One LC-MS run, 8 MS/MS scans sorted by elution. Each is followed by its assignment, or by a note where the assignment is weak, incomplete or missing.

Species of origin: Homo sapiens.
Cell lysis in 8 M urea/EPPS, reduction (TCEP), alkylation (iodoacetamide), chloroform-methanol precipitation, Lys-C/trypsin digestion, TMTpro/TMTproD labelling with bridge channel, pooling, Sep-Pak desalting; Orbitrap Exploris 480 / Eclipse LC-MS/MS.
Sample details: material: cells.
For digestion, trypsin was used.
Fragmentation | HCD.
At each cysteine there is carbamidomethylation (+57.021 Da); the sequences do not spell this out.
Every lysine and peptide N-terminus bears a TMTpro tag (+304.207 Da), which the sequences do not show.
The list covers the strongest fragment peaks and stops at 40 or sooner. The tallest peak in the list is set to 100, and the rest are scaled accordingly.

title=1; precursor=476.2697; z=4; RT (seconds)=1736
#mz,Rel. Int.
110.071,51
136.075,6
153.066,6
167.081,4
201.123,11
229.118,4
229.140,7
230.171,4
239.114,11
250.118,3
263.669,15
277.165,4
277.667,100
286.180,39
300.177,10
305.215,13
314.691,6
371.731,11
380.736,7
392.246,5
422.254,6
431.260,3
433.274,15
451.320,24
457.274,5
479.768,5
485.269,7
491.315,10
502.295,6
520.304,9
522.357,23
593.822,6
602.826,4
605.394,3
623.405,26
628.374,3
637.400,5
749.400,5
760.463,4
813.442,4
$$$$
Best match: QSPVDIDT(-h2o)HTAK
Chance of being right: 0.50
Alternative assignments: QS(-h2o)PVDIDTHTAK, probability 0.15; QSPVDID(-h2o)THTAK, probability 0.15; QSPVD(-h2o)IDTHTAK, probability 0.10
The peaks do not settle the modification site.
Protein match: Carbonic anhydrase 2 (CA2, P00918)
Fragment annotation under the best match:
- 110.071: immonium H
- 623.405: y3
- 451.320: y1
- 522.357: y2
- 433.274: b1
- 305.215: whole tag
- 201.123: internal-DI-CO
- 239.114: internal-HT
- 371.731: y4-H2O 2+
- 520.304: b2
- 380.736: y4 2+
- 593.822: y8 2+
- 422.254: y5 2+
- 502.295: b2-H2O
- 479.768: y6 2+
- 229.118: internal-DI
- 813.442: b5-H2O
- 760.463: y4
- 605.394: y3-H2O

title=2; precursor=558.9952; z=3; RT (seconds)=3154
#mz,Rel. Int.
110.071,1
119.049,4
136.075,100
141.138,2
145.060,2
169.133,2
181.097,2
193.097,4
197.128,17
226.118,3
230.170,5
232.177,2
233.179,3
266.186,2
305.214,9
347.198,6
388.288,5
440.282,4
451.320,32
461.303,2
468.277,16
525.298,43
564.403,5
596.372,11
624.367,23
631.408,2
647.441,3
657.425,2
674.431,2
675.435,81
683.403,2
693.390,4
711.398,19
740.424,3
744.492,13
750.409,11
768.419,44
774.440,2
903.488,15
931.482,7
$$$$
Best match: YGVSGYPT(-h2o)LK
Chance of being right: 0.90
Modifications: dehydration on T8; Precursor mass error: -0.0 ppm; Protein match: Protein disulfide-isomerase A3 (PDIA3, P30101); Order not shown by the fragments: none
Fragment annotation:
- 136.075: immonium Y
- 768.419: b5
- 525.298: b2
- 451.320: y1
- 624.367: b3
- 711.398: b4
- 197.128: internal-T(-h2o)L
- 468.277: b1
- 903.488: a6
- 744.492: y4
- 750.409: b5-H2O
- 596.372: a3
- 305.214: whole tag
- 931.482: b6
- 564.403: y2
- 440.282: a1
- 693.390: b4-H2O
- 740.424: a5
- 647.441: y3
- 683.403: a4
- 145.060: internal-SG
- 169.133: internal-T(-h2o)L-CO
- 181.097: internal-PT(-h2o)

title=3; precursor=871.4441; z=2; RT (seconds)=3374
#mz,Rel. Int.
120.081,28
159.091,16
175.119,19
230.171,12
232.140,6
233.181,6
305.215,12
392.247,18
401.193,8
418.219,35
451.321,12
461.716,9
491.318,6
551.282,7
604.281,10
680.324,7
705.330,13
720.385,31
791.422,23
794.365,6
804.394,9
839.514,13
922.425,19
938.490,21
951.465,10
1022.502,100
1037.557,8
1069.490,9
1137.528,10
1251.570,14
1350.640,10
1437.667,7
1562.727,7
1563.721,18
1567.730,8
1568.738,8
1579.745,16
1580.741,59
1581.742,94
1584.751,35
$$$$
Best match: SVNDAFVTGEWGR
Chance of being right: 0.99
Modifications: only the fixed ones; Precursor mass error: -1.1 ppm; Protein match: Peroxiredoxin-5, mitochondrial (PRDX5, P30044); Order not shown by the fragments: G9-E10
Fragment annotation:
- 1022.502: y9
- 418.219: y3
- 720.385: b4
- 120.081: immonium F
- 791.422: b5
- 938.490: b6
- 175.119: y1
- 392.247: b1
- 159.091: immonium W
- 1251.570: y11
- 705.330: y6
- 305.215: whole tag
- 604.281: y5
- 1350.640: y12
- 951.465: y8
- 1137.528: y10
- 804.394: y7
- 1037.557: b7
- 401.193: y3-NH3
- 232.140: y2
- 491.318: b2

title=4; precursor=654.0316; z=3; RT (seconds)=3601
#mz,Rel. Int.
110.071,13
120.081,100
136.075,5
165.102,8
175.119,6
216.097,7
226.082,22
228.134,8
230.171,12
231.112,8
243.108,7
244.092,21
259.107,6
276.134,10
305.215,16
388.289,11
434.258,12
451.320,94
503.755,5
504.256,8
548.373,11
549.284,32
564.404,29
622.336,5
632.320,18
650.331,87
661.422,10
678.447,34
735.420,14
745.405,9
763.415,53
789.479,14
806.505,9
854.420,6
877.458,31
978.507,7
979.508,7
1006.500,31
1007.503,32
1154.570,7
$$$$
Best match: EDTINEFQNLK isolated at M+1
Chance of being right: 0.99
Modifications: only the fixed ones; Protein match: Kinesin-like protein KIF20B (KIF20B, Q96Q89); Order not shown by the fragments: none
Fragment annotation:
- 120.081: immonium F
- 451.320: y1
- 650.331: b3
- 763.415: b4
- 678.447: y3
- 549.284: b2
- 1007.503: b6 13C
- 1006.500: b6
- 877.458: b5
- 564.404: y2
- 226.082: internal-NE-H2O
- 244.092: internal-NE
- 632.320: b3-H2O
- 305.215: whole tag
- 789.479: y4-NH3
- 735.420: a4
- 434.258: b1
- 661.422: y3-NH3
- 276.134: internal-FQ
- 745.405: b4-H2O
- 806.505: y4
- 228.134: internal-IN
- 216.097: internal-NE-CO
- 243.108: internal-QN
- 979.508: a6 13C
- 978.507: a6
- 622.336: a3

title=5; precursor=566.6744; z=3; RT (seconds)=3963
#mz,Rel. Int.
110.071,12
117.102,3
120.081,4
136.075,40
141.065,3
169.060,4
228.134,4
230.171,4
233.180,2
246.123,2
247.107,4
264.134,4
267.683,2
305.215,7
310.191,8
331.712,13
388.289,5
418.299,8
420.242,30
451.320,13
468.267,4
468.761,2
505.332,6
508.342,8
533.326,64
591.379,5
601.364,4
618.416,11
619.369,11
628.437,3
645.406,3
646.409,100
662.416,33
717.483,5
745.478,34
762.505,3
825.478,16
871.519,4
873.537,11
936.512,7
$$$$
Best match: DLLVQYAT(-h2o)GK
Chance of being right: 0.90
Modifications: dehydration on T8; Precursor mass error: +0.3 ppm; Protein match: Protein SDA1 homolog (SDAD1, Q9NVU7); Order not shown by the fragments: none
Fragment annotation:
- 646.409: b3
- 533.326: b2
- 136.075: immonium Y
- 745.478: b4
- 662.416: y4
- 420.242: b1
- 825.478: y5
- 451.320: y1
- 331.712: y4 2+
- 873.537: b5
- 618.416: a3
- 508.342: y2
- 936.512: y6-NH3
- 305.215: whole tag
- 505.332: a2
- 591.379: y3
- 717.483: a4
- 228.134: internal-VQ
- 468.267: y6-H2O 2+
- 141.065: internal-T(-h2o)G
- 468.761: y6-NH3 2+

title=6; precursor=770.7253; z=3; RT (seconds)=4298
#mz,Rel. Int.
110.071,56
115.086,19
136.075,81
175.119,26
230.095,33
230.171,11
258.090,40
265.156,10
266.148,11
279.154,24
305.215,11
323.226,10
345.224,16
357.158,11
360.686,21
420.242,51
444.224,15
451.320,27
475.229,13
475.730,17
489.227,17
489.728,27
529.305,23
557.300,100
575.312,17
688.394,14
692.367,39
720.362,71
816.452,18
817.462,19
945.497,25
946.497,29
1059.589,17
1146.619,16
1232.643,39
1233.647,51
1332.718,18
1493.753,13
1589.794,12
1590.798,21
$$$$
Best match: DHYPCVSSLEQLTELGR isolated at M+2
Chance of being right: 0.99
Modifications: only the fixed ones; Protein match: Cytoskeleton-associated protein 2 (CKAP2, Q8WWK9); Order not shown by the fragments: P4-C5, S7-L9, T13-E14, L15-G16
Fragment annotation:
- 557.300: b2
- 136.075: immonium Y
- 720.362: b3
- 110.071: immonium H
- 420.242: b1
- 1233.647: y11 13C
- 258.090: internal-PC
- 1232.643: y11
- 692.367: a3
- 230.095: internal-PC-CO
- 946.497: y8 13C
- 489.728: b5 2+ 13C
- 175.119: y1
- 945.497: y8
- 279.154: b2 2+
- 529.305: a2
- 360.686: b3 2+
- 817.462: y7 13C
- 816.452: y7
- 489.227: b5 2+
- 575.312: y5
- 345.224: y3
- 688.394: y6
- 305.215: whole tag
- 357.158: internal-PCV

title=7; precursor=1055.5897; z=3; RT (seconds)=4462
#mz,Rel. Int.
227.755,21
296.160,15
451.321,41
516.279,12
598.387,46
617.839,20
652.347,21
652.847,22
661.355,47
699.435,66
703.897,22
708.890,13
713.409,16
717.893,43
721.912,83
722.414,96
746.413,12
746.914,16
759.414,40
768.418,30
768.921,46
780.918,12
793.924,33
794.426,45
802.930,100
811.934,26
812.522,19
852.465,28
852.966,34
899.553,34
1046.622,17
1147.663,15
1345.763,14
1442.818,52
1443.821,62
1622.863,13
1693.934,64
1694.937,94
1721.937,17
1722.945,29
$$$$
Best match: RETIQQSSSLTSVPPTTFSLTFK isolated at M+1
Chance of being right: 0.99
Modifications: only the fixed ones; Protein match: Protein PRRC2C (PRRC2C, Q9Y520); Order not shown by the fragments: R1-S8, P15-T16
Fragment annotation:
- 802.930: b12-H2O 2+
- 722.414: y10 2+ 13C
- 1694.937: a13 13C
- 721.912: y10 2+
- 699.435: y3
- 1693.934: a13
- 1443.821: y10 13C
- 1442.818: y10
- 661.355: b9 2+
- 598.387: y2
- 768.921: b11 2+ 13C
- 717.893: b10 2+
- 451.321: y1
- 759.414: b11-H2O 2+
- 852.966: b13-NH3 2+
- 899.553: y5
- 768.418: b11 2+
- 1722.945: b13 13C
- 852.465: b13-H2O 2+
- 811.934: b12 2+
- 652.847: b9-NH3 2+
- 652.347: b9-H2O 2+
- 617.839: b8 2+
- 812.522: y4
- 1721.937: b13
- 1046.622: y6
- 713.409: y10-NH3 2+
- 296.160: internal-PPT
- 1147.663: y7
- 1345.763: y9
- 708.890: b10-H2O 2+
- 1622.863: b12

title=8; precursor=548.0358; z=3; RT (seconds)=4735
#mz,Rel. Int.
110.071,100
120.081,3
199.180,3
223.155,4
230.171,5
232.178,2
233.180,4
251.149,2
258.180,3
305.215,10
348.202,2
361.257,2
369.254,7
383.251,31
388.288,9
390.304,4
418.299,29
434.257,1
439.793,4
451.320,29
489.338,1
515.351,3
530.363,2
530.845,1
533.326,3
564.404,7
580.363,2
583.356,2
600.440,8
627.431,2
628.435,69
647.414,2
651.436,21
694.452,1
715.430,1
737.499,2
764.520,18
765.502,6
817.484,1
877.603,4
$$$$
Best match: IPLHIISIK
Chance of being right: 0.99
Modifications: only the fixed ones; Precursor mass error: +1.1 ppm; Protein match: Protein artemis (DCLRE1C, Q96SD1); Order not shown by the fragments: none
Fragment annotation:
- 110.071: immonium H
- 628.435: b3
- 383.251: b4 2+
- 418.299: b1
- 451.320: y1
- 651.436: y3
- 764.520: y4
- 305.215: whole tag
- 600.440: a3
- 564.404: y2
- 765.502: b4
- 877.603: y5
- 223.155: internal-LH-CO
- 390.304: a1
- 439.793: b5 2+
- 515.351: b2
- 348.202: internal-PLH
- 251.149: internal-LH
- 737.499: a4
- 530.845: b7-H2O 2+